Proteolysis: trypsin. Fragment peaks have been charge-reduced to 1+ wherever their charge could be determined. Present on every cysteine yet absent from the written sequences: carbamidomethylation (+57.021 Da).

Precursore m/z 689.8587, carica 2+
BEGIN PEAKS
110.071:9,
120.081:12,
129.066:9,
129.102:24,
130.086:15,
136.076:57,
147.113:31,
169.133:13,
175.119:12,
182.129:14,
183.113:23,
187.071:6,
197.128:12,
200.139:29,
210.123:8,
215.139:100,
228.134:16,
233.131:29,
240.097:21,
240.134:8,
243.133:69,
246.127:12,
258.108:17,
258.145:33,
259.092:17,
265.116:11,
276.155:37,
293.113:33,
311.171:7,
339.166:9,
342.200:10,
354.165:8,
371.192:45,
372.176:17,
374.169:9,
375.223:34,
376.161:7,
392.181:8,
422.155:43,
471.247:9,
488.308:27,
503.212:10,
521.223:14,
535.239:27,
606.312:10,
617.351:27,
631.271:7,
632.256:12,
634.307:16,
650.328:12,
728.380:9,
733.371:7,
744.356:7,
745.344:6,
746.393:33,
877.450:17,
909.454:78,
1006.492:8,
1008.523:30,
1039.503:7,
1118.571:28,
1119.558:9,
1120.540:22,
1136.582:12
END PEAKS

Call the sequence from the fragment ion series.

The precursor is at m/z 689.8587, its charge is 2+, and its neutral mass is 1377.703 Da.

y series, reading in from the C-terminus, initial value water plus a proton (19.018):
y1 147.113: +128.095 = K
y2 276.155: +129.042 = E
y3 375.223: +99.068 = V
y4 488.308: +113.085 = L/I
y5 617.351: +129.043 = E
y6 746.393: +129.042 = E
y7 909.454: +163.061 = Y
y8 1008.523: +99.069 = V
y9 1136.582: +128.059 = Q
Last y ion to MH+: 242.13 = a mass that would fit E + L/I, or K + N

Reading from the N-terminal end, the b series starts at a proton (1.007):
b2 243.133: +242.126 = a mass that would fit E + L/I, or K + N
b3 371.192: +128.059 = Q

Reading, N- to C-terminus: [gap 242.126]QVYEELVEK (unresolved stretches are given as masses). L is written for L/I.

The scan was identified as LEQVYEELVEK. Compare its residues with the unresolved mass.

- LE: calculated 242.127, observed 242.126
Its calculated mass is 1377.703 Da, and the precursor gives 1377.703.

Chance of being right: 0.99
Assigned peaks:
ion	m/z
y1-18	129.102
y1-17	130.086
Imm-Y	136.076
y1	147.113
int. QV-28	200.139
a2	215.139
int. QV	228.134
int. EQ-18	240.097
b2	243.133
int. EQ	258.108
y2-18	258.145
int. EE	259.092
int. YE-28	265.116
y2	276.155
int. YE	293.113
int. ELV	342.200
b3-17	354.165
b3	371.192
int. EEL	372.176
int. VYE-18	374.169
y3	375.223
int. VYE	392.181
int. YEE	422.155
int. EELV	471.247
y4	488.308
int. VYEE	521.223
int. YEEL	535.239
y5	617.351
y6-18	728.380
b6-18	744.356
b6-17	745.344
y6	746.393
y7	909.454
y8	1008.523
y9-18	1118.571
y9-17	1119.558
y9	1136.582